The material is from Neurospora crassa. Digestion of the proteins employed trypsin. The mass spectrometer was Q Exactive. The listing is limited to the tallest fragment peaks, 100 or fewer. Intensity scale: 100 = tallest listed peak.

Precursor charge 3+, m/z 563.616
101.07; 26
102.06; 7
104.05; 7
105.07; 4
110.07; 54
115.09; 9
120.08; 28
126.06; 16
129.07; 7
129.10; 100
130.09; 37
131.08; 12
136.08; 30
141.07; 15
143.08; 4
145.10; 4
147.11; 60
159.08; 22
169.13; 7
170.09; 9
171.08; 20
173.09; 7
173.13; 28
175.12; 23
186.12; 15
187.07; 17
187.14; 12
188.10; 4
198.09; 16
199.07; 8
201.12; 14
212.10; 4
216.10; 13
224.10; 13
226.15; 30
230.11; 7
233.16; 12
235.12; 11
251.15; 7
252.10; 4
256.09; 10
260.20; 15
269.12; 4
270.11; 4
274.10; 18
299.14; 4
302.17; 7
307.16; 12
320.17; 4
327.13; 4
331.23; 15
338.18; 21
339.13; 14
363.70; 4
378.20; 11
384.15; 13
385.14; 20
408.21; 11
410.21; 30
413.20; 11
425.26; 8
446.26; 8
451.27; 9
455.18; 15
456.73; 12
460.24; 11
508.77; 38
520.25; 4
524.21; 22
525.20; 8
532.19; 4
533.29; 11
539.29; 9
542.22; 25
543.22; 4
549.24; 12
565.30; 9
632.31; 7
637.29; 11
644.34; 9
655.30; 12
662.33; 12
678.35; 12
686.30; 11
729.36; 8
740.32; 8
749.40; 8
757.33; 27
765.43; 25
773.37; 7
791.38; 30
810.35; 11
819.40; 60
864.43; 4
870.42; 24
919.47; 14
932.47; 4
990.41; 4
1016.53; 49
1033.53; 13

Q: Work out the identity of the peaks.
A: 129.10 [y1-H2O] | 147.11 [y1] | 1016.53 [y9] | 508.77 [y9++] | 130.09 [y1-NH3] | 791.38 [y7] | 101.07 [a1] | 542.22 [b6-H2O] | 385.14 [b4-NH3] | 274.10 [internal-SAD] | 198.09 [b2-H2O] | 331.23 [y3] | 455.18 [b5-H2O] | 260.20 [y2] | 919.47 [y8] | 216.10 [b2] | 384.15 [b4-H2O] | 655.30 [b7-H2O] | 662.33 [y6] | 686.30 [internal-PKEESD] | 460.24 [y8++] | 533.29 [y5] | 256.09 [internal-SAD-H2O] | 644.34 [y12++] | 565.30 [y10++] | 199.07 [b2-NH3] | 446.26 [y4] | 773.37 [y7-H2O] | 102.06 [imm(E)] | 270.11 [b3-NH3] | 188.10 [a2] | 269.12 [b3-H2O]

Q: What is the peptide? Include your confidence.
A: QSADASLPKEESDAIK
Match probability: 99%
Lower-ranked matches: none